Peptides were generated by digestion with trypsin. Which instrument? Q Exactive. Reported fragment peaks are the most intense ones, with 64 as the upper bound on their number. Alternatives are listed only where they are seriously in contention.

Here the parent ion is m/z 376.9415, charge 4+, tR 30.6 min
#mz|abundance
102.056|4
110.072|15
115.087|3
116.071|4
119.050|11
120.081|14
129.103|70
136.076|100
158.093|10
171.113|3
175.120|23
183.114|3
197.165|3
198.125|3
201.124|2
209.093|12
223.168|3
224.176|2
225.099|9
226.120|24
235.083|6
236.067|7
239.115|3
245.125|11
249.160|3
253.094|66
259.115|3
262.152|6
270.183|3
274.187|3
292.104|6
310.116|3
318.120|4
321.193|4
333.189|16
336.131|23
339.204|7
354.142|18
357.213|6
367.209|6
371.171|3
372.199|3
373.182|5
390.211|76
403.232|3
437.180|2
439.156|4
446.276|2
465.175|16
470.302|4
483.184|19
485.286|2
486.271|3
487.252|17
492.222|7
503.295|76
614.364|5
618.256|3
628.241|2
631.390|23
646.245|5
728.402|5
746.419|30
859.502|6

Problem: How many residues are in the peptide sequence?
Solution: Its length is 13 residues.

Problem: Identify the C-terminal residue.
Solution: It is arginine (R).

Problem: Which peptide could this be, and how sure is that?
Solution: DHTEYIDKLGASR
Confidence: very strong

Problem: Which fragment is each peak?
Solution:
136.076 immonium Y
390.211 y4
503.295 y5
253.094 b2
746.419 y7
175.120 y1
336.131 b3-H2O
631.390 y6
483.184 b4
354.142 b3
465.175 b4-H2O
333.189 y3
110.072 immonium H
245.125 y2-NH3
158.093 y1-NH3
225.099 a2
859.502 y8
262.152 y2
357.213 int(IDK)
235.083 b2-H2O
614.364 y6-NH3
728.402 y7-H2O
646.245 b5
373.182 y4-NH3
102.056 immonium E
470.302 int(IDKL)
171.113 int(LG)
486.271 y5-NH3
239.115 int(HT)
618.256 a5
372.199 y4-H2O
485.286 y5-H2O
628.241 b5-H2O

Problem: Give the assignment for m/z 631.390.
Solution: At m/z 631.390: y6, corresponding to the last 6 residues (KLGASR), charge 1+.

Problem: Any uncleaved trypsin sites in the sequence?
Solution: Missed sites: 1, after K8.

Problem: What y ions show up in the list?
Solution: y1, y2, y3, y4, y5, y6, y7 and y8.